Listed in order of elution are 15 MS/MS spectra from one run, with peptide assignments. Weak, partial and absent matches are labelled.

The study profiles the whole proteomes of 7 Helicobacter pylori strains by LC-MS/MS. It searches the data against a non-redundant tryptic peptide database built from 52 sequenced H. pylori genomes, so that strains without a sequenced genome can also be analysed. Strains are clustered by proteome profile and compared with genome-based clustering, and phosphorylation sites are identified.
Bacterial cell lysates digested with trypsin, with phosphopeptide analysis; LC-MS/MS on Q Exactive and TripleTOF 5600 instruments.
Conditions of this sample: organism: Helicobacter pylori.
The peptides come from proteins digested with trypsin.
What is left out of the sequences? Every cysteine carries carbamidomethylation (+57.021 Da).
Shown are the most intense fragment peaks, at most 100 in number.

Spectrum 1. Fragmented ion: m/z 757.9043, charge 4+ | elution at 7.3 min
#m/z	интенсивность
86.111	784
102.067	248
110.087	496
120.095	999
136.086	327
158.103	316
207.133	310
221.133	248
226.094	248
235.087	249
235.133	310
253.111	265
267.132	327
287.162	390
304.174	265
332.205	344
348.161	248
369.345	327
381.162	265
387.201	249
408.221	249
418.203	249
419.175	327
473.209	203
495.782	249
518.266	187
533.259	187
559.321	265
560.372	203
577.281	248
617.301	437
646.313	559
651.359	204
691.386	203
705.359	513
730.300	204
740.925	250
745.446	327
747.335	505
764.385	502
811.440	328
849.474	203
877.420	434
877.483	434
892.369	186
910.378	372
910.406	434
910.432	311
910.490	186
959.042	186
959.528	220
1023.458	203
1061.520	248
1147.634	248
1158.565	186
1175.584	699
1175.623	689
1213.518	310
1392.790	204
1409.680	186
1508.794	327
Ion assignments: 418.203 is y3, 495.782 is b8^2+, 617.301 is b5, 646.313 is y5, 705.359 is b12^2+, 730.300 is y6-NH3, 747.335 is y6, 764.385 is b6, 811.440 is b14^2+, 877.483 is b7, 892.369 is y7-H2O, 910.406 is y7, 959.042 is b17-H2O^2+, 959.528 is b17-NH3^2+, 1023.458 is y8, 1147.634 is a10, 1158.565 is b10-NH3, 1175.623 is b10, 1409.680 is b12, 1508.794 is b13
Candidates:
* RMLSEFLLANPHVLLISAIYTNNNER (almost certain, 99%)

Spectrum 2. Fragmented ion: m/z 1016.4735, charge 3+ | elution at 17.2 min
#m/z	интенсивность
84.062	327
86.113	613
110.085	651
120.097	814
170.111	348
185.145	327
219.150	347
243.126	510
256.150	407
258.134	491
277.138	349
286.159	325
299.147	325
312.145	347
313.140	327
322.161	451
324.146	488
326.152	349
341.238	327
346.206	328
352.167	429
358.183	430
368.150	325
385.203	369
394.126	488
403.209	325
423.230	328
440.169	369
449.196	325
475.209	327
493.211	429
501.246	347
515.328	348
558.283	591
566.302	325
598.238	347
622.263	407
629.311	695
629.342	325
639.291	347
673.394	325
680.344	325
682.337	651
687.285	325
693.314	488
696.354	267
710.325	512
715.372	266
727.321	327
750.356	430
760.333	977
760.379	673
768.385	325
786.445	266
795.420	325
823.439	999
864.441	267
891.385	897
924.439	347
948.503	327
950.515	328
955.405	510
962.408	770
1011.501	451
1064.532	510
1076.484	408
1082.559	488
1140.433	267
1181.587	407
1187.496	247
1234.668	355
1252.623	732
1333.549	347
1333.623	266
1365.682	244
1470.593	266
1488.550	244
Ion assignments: 258.134 is a3, 322.161 is y2, 403.209 is b8-H2O^2+, 622.263 is y4, 629.311 is y5-CH4SO, 682.337 is a7, 693.314 is y5, 710.325 is b7, 795.420 is a8, 823.439 is b8, 891.385 is y7-CH4SO, 924.439 is b9, 955.405 is y7, 1011.501 is b10, 1064.532 is b11-H2O, 1082.559 is b11, 1140.433 is y9, 1181.587 is b12, 1234.668 is b13-H2O, 1252.623 is b13, 1333.549 is y11-CH4SO, 1365.682 is b14
Candidates:
* GVELSSHLTSAVALIGDEQNAMMANWM(+15.99)R (highly likely, 85%)
* something unlisted (less likely, 15%)

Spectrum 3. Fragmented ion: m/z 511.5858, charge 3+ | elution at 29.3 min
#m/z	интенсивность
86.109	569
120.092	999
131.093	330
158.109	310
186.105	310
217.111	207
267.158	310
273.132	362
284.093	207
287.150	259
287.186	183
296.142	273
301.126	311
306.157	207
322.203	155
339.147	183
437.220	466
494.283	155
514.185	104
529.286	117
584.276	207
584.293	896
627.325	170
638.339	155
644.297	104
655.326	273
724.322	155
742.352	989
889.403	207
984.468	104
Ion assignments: 284.093 is b3-NH3, 301.126 is b3, 437.220 is y3, 514.185 is b5-NH3, 584.276 is y4, 644.297 is b6, 655.326 is y5, 724.322 is y6-H2O, 742.352 is y6, 889.403 is y7, 984.468 is y8-H2O
Candidates:
* NADVMLFSAFFRD (almost certain, 99%)

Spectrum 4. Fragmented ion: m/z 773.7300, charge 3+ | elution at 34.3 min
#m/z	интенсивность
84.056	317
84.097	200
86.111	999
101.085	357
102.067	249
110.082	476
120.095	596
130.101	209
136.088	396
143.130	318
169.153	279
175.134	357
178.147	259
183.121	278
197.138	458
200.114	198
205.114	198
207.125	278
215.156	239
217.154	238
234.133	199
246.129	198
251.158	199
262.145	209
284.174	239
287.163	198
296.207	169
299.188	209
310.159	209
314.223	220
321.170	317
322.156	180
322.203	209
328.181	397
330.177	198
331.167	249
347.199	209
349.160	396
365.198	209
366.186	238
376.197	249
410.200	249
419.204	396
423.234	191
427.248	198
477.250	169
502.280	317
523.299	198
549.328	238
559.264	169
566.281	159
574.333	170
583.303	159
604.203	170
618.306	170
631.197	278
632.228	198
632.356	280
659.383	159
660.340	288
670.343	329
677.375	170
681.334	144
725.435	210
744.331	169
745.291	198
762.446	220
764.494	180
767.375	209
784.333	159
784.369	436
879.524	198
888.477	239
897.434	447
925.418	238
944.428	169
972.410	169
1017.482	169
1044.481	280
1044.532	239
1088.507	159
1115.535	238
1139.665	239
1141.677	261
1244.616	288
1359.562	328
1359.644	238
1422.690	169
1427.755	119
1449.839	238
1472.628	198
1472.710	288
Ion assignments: 419.204 is y3-NH3, 566.281 is y4-NH3, 583.303 is y4, 670.343 is y5, 767.375 is y6-NH3, 784.369 is y6, 897.434 is y7, 1044.532 is y8, 1115.535 is y9, 1244.616 is y10, 1359.644 is y11, 1422.690 is b13, 1472.710 is y12
Candidates:
* GIQALNLHIDEAFLNSFNFR (highly likely, 90%)

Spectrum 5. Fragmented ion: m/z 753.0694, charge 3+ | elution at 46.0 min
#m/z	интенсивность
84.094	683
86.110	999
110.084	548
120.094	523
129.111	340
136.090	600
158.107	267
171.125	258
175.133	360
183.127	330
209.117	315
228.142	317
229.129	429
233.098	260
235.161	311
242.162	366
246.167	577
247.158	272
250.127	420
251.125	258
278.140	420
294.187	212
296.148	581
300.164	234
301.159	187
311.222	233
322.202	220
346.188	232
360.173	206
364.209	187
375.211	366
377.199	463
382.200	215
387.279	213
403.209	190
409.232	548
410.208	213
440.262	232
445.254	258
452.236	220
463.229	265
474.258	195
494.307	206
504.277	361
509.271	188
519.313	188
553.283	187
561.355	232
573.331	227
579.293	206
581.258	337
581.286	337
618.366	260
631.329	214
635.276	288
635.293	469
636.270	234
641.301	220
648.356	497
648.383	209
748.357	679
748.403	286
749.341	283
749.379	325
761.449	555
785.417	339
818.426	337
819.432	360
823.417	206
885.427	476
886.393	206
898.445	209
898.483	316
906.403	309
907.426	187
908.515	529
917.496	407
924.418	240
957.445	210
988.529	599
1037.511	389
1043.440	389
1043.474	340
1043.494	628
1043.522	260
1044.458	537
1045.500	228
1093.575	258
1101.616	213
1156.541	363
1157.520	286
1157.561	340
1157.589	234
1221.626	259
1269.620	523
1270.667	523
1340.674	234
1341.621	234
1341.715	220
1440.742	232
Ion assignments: 294.187 is y2, 635.293 is b11^2+, 748.403 is y13^2+, 898.483 is y16-NH3^2+, 917.496 is b17-NH3^2+, 1156.541 is b10, 1157.561 is b10 13C, 1269.620 is b11
Candidates:
* SLEDFLGQEHLIGKDAPLFK (less likely, 30%)
* SLEDFIGQEHLIGKDAPLFK (less likely, 30%)
* something unlisted (about even, 40%)
These differ only by I and L, which have the same mass.

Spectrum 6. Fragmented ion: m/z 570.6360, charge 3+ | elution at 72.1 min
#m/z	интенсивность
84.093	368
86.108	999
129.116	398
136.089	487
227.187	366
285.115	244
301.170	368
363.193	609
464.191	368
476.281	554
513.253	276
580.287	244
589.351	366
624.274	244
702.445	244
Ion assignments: 129.116 is immonium R, 363.193 is y3, 476.281 is y4, 589.351 is y5, 702.445 is y6
Candidates:
* QMVSRYENILIDTK (highly likely, 90%)
* MTAQLDNAYILLTDK (less likely, 5%)
Different peptides fit this precursor.

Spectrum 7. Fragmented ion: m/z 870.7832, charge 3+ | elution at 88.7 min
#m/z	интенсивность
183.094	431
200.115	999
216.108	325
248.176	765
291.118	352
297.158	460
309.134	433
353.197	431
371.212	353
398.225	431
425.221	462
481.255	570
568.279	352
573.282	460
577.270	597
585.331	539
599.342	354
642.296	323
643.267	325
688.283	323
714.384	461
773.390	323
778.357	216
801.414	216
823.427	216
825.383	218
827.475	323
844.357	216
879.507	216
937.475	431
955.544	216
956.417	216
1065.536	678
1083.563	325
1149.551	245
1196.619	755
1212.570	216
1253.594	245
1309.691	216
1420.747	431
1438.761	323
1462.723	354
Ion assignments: 585.331 is y5, 714.384 is y6, 827.475 is y7, 937.475 is y8-H2O, 955.544 is y8, 1065.536 is y9-H2O, 1083.563 is y9, 1149.551 is y20^2+, 1196.619 is y10, 1309.691 is y11, 1420.747 is y12-H2O, 1438.761 is y12
Candidates:
* AQLQNTVQSMAELLQQIEHSITK (highly likely, 90%)

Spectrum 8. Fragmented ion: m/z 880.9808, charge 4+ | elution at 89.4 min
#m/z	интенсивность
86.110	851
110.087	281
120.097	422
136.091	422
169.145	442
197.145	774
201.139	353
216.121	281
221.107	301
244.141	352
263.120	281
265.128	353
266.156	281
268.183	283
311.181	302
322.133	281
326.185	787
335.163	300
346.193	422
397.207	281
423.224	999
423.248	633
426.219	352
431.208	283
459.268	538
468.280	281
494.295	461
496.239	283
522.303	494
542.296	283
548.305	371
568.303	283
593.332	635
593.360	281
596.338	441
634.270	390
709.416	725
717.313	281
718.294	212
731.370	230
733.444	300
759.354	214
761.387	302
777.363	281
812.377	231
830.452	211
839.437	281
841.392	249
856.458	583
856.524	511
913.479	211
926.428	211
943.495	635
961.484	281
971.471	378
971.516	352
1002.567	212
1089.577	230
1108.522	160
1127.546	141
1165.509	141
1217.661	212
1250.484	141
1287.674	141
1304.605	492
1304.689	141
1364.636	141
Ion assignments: 346.193 is y3, 397.207 is EVAP internal, 423.224 is PPVE internal, 459.268 is y4, 468.280 is PALSV internal, 522.303 is PPVEV internal, 593.332 is PPVEVA internal, 596.338 is y5, 709.416 is y6, 759.354 is b7-H2O, 777.363 is b7, 839.437 is y7-NH3, 856.458 is y7, 943.495 is b9-H2O, 961.484 is b9, 971.516 is y8, 1089.577 is y20^2+, 1217.661 is y10, 1287.674 is y11-NH3, 1304.689 is y11
Candidates:
* LLTYNGDLALVGLPPVEVAPALSVFDFIHLGNR (highly likely, 90%)

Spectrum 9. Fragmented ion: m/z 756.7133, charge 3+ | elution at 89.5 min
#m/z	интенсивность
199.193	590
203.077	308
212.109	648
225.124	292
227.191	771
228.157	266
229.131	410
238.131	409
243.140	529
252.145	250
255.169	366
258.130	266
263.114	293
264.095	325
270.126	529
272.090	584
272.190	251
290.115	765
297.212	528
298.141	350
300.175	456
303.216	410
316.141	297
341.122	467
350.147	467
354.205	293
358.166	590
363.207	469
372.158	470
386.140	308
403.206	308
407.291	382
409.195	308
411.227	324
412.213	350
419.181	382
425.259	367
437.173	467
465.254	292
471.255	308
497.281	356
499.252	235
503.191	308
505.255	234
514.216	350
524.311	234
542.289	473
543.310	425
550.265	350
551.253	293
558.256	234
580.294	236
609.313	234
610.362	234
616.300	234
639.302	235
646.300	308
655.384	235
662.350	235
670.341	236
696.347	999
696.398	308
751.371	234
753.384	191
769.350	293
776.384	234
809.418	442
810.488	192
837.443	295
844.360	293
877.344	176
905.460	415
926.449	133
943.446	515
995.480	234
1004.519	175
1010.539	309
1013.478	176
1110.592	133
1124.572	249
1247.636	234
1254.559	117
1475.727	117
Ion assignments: 505.255 is y4-NH3, 542.289 is b4, 609.313 is y5, 696.347 is y6, 809.418 is y7, 995.480 is b8-H2O, 1013.478 is b8, 1124.572 is y10
Candidates:
* LLEWLDNEMDSLISSDFLK (highly likely, 90%)

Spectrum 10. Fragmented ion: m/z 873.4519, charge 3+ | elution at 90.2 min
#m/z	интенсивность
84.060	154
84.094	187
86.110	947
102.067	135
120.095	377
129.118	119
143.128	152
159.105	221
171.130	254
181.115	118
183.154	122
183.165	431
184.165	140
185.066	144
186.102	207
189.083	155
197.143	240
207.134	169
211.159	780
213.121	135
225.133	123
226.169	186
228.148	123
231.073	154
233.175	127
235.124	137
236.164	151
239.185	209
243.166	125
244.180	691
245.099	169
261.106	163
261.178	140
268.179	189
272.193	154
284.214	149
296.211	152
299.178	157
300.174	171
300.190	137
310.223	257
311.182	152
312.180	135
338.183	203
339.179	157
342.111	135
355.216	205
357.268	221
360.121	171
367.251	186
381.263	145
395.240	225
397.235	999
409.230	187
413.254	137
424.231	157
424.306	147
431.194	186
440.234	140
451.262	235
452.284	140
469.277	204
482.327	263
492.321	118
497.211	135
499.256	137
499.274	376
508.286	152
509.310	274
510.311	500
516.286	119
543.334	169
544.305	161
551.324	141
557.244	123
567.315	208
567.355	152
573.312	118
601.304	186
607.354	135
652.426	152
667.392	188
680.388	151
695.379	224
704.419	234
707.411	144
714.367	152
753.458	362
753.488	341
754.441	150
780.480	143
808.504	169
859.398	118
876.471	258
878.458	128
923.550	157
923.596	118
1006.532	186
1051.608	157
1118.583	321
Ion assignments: 431.194 is b4, 543.334 is y4, 601.304 is b6, 714.367 is b7, 753.458 is y6, 923.550 is y8, 1051.608 is y10
Candidates:
* LGMELGLFSFDDEIGAGLPLWLPK (highly likely, 90%)

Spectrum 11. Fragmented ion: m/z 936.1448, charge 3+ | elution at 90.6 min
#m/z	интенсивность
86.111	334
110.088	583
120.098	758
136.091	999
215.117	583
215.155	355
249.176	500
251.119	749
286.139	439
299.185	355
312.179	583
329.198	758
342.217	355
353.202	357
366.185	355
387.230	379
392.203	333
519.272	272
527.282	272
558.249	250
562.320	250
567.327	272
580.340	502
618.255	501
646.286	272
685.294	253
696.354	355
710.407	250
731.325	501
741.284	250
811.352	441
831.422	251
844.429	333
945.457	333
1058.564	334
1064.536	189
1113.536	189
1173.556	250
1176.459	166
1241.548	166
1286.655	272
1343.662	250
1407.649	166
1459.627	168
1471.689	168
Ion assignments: 215.117 is y2-NH3, 286.139 is GLD internal, 329.198 is y3, 366.185 is y6^2+, 618.255 is y5, 731.325 is y6, 811.352 is b7, 844.429 is y7, 945.457 is y8, 1058.564 is y9, 1173.556 is y10, 1286.655 is y11, 1343.662 is y12, 1471.689 is y13
Candidates:
* LYDYAQGILNALQGLDLTIICEPGR (highly likely, 90%)

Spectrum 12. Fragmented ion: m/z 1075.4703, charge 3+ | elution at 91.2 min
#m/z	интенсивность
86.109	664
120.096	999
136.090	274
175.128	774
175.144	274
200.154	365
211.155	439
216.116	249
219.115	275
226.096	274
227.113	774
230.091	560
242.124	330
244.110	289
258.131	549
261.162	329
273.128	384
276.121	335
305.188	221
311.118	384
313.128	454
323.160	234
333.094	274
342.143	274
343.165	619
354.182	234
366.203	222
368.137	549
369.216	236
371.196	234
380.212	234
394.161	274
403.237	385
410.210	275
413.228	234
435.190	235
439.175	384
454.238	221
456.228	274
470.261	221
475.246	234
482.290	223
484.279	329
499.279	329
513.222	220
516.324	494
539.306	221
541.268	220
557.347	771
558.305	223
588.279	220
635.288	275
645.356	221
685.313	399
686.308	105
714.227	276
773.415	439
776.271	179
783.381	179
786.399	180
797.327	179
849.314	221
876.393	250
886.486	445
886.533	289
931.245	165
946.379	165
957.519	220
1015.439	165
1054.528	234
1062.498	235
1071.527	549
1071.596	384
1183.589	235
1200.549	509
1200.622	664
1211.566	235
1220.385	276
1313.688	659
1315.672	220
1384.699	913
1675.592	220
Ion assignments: 273.128 is y2-NH3, 311.118 is b2, 368.137 is b3, 371.196 is LQE internal, 403.237 is y3, 439.175 is b4, 470.261 is y8-H2O^2+, 484.279 is LQEL internal, 499.279 is y4-NH3, 516.324 is y4, 645.356 is y5, 714.227 is b6, 773.415 is y6, 886.486 is y7, 931.245 is b8, 957.519 is y8, 1054.528 is y9-NH3, 1071.596 is y9, 1183.589 is y10-NH3, 1200.622 is y10, 1220.385 is b11, 1313.688 is y11, 1384.699 is y12, 1675.592 is b16-H2O
Candidates:
* YM(+15.99)GACDGCMSATTGTLFAIENALQELLDR (highly likely, 95%)

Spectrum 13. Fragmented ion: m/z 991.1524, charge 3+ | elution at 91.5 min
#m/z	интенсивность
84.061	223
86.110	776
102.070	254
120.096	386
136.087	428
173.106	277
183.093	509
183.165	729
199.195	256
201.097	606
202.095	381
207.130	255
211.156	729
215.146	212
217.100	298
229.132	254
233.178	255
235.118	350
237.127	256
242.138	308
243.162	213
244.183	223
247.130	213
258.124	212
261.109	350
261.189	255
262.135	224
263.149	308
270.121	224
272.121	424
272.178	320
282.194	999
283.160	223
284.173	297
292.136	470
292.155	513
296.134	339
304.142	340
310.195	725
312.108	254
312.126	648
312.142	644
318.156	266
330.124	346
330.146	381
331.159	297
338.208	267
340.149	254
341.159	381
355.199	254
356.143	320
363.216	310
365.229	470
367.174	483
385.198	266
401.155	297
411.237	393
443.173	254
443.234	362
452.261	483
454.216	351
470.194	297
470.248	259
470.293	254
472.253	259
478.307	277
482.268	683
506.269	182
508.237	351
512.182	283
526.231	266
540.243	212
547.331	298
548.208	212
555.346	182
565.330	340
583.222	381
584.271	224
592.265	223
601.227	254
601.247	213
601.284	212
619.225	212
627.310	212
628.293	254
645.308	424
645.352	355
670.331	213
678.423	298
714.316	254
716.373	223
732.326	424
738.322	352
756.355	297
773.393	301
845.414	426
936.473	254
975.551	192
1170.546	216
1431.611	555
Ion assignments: 312.126 is b3-H2O, 330.124 is b3, 411.237 is y3, 443.173 is b4-H2O, 482.268 is y4, 548.208 is b5, 601.227 is b6-H2O, 619.225 is b6, 627.310 is y5-H2O, 628.293 is y5-NH3, 645.308 is y5, 714.316 is b7-H2O, 732.326 is b7, 756.355 is y6-NH3, 773.393 is y6, 845.414 is b8, 936.473 is y7, 1170.546 is y9, 1431.611 is y11
Candidates:
* EAEMSAILPLATSIIFNSFYQYATYK (highly likely, 90%)

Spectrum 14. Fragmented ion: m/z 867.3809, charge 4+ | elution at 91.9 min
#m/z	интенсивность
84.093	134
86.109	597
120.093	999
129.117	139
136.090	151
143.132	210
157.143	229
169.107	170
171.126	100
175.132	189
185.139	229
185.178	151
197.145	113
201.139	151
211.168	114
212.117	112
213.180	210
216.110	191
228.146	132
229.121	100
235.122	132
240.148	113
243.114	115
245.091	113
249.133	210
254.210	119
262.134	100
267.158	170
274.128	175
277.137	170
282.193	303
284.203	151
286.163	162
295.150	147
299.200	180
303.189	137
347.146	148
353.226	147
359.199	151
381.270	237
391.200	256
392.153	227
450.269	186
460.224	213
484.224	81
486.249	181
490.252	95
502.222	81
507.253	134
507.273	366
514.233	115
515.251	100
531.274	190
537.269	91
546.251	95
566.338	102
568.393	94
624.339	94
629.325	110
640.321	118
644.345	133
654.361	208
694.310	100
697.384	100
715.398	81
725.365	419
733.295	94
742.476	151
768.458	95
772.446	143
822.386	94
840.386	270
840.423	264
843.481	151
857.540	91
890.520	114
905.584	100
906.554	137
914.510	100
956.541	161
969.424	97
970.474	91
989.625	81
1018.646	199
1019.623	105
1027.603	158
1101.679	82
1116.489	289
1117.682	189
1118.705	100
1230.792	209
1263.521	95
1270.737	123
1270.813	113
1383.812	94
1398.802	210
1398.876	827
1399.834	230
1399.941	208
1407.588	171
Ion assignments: 228.146 is y2-H2O, 229.121 is y2-NH3, 303.189 is y3, 490.252 is y5-NH3, 507.273 is y5, 654.361 is y6, 725.365 is y7, 822.386 is y8-H2O, 840.386 is y8, 969.424 is y9, 1116.489 is y10, 1263.521 is y11, 1407.588 is y13
Candidates:
* GLNQAGTSQSDFSDFFEDLGSFFEDAFGFGAR (highly likely, 90%)

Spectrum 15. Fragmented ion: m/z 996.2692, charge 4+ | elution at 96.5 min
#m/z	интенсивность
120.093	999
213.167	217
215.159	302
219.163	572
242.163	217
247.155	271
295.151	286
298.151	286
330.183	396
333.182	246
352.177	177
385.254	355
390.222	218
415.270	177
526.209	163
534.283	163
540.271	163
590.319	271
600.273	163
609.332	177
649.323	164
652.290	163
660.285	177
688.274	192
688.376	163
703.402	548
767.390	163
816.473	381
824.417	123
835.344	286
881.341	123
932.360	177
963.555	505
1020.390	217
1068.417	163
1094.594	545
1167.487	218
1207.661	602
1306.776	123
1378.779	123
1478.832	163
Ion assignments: 330.183 is b3-H2O, 333.182 is y3, 590.319 is y6, 703.402 is y7, 816.473 is y8, 963.555 is y9, 1094.594 is y10, 1207.661 is y11, 1306.776 is y12, 1478.832 is y14
Candidates:
* VFTIANFFSSNHDFITGFFVVLTAVLMFLISLGASR (highly likely, 90%)